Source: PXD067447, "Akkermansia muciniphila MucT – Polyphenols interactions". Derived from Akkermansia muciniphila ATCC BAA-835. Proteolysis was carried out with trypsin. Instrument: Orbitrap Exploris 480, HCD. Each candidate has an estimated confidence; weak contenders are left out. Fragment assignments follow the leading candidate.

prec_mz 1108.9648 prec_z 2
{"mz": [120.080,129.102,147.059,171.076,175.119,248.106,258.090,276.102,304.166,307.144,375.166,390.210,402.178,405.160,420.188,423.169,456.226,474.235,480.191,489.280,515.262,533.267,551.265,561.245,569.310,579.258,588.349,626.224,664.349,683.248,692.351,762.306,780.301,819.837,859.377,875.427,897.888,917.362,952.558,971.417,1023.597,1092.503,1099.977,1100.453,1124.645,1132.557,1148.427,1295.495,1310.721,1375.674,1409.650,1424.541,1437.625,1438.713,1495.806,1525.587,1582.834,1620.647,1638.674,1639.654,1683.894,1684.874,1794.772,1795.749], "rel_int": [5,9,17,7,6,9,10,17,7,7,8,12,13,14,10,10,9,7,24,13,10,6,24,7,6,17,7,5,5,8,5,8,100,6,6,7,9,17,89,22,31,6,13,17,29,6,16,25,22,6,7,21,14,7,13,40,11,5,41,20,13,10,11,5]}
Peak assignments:
307.144,y3+
626.224,y6+
683.248,y7+
780.301,y8+
917.362,y9+
1148.427,y11+
1295.495,y12+
1424.541,y13+
1525.587,y14+
1638.674,y15+
819.837,y15++
1794.772,y17+
897.888,y17++
971.417,y18++
276.102,b2+
423.169,b3+
480.191,b4+
579.258,b5+
692.351,b6+
1437.625,b12+
129.102,y1-H2O+
1620.647,y15-H2O+
258.090,b2-H2O+
405.160,b3-H2O+
561.245,b5-H2O+
147.059,a1+
248.106,a2+
551.265,a5+
664.349,a6+
1100.453,precursor-NH3++
304.166,FGV internal
120.080,immonium F
First choice: C(pam)TFGVLTEFCQHPGSCECGK [75%]
Neutral mass: 2215.915 Da